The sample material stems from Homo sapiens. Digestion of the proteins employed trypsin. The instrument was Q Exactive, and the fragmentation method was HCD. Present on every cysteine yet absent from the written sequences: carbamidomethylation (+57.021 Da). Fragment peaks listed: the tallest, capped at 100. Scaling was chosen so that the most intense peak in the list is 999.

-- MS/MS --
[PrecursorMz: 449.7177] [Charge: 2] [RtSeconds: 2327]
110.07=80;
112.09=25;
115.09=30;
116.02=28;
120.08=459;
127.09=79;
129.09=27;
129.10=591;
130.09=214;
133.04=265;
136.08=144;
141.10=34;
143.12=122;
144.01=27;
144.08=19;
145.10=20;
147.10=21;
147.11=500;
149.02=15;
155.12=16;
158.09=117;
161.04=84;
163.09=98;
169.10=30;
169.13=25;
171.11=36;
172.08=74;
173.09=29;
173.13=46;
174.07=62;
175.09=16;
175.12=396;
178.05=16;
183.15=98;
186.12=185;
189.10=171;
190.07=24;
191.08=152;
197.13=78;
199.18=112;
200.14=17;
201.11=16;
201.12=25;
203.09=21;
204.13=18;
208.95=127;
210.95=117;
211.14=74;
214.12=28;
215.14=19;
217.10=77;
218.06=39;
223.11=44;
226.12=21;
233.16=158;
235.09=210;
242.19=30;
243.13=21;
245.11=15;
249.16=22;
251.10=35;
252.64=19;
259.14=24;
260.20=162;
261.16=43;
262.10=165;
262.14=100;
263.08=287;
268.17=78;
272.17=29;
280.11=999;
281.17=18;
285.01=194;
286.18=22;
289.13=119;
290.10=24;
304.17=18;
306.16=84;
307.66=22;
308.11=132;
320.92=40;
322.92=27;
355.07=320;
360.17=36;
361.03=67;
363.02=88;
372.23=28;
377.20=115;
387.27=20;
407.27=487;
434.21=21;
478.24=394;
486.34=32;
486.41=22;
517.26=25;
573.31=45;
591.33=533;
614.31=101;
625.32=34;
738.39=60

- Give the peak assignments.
  m/z 175.12: y1
m/z 306.16: y2
m/z 377.20: y3
m/z 478.24: y4
m/z 591.33: y5
m/z 738.39: y6
m/z 308.11: b2
m/z 158.09: y1-NH3
m/z 289.13: y2-NH3
m/z 360.17: y3-NH3
m/z 573.31: y5-H2O
m/z 290.10: b2-H2O
m/z 133.04: a1
m/z 280.11: a2
m/z 268.17: internal LTA-H2O
m/z 286.18: internal LTA
m/z 112.09: R-NH3 immonium
m/z 120.08: F immonium

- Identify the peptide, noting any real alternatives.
  CFLTAMR
Estimated confidence: 0.99
Other possibilities: none close

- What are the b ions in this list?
  b2.

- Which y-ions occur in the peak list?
  y1, y2, y3, y4, y5 and y6.

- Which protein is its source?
  E3 ubiquitin-protein ligase RNF138 (RNF138, Q8WVD3), residues 42 to 48.